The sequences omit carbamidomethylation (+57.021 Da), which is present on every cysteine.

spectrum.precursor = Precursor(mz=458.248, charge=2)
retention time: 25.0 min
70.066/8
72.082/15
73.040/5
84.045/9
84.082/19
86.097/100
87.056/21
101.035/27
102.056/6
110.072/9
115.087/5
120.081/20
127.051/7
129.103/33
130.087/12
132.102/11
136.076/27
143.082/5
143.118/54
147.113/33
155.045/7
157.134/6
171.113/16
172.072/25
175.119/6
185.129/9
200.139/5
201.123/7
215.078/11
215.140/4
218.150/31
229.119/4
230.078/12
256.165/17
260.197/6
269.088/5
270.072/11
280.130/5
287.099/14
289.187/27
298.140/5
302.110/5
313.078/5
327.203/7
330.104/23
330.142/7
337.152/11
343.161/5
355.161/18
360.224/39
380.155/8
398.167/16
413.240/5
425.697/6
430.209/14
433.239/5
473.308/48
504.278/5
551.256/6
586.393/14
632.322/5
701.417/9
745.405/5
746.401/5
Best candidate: [Carbamyl]-GNDIIAAAK
ID confidence: very strong, 99%
Not ruled out: none close
Modified residues: carbamylation on the N-terminus
Formula: C38H66N12O14
Calculated mass: 914.4821 Da
Bonds covered: 8 of 8
Protein match: Vinculin (VCL, P18206)
Taxon: Homo sapiens
Order taken from the database: none
Peak annotations: [(73.040, "a1"), (84.082, "immonium K-NH3"), (86.097, "immonium L/I"), (87.056, "immonium N"), (101.035, "b1"), (115.087, "int(AA-CO)"), (129.103, "y1-H2O"), (130.087, "y1-NH3"), (143.082, "int(AA)"), (147.113, "y1"), (157.134, "int(IA-CO)"), (185.129, "int(IA)"), (200.139, "y2-H2O"), (201.123, "y2-NH3"), (215.078, "b2"), (218.150, "y2"), (229.119, "int(DI)"), (230.078, "int(ND)"), (256.165, "int(IAA)"), (289.187, "y3"), (302.110, "a3"), (313.078, "b3-NH3"), (327.203, "int(IAAA)"), (330.104, "b3"), (343.161, "int(NDI)"), (360.224, "y4"), (413.240, "int(DIIA)"), (473.308, "y5"), (586.393, "y6"), (701.417, "y7")]

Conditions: The sample material stems from Homo sapiens. Sample conditions: material: lung tissue; clinical group: adjacent non-tumor lung; method: label-free LC-MS/MS, Q Exactive, basic reversed-phase fractionation; fraction: bRPLC fraction 02. Peptides were generated by digestion with trypsin. Fragmentation = HCD.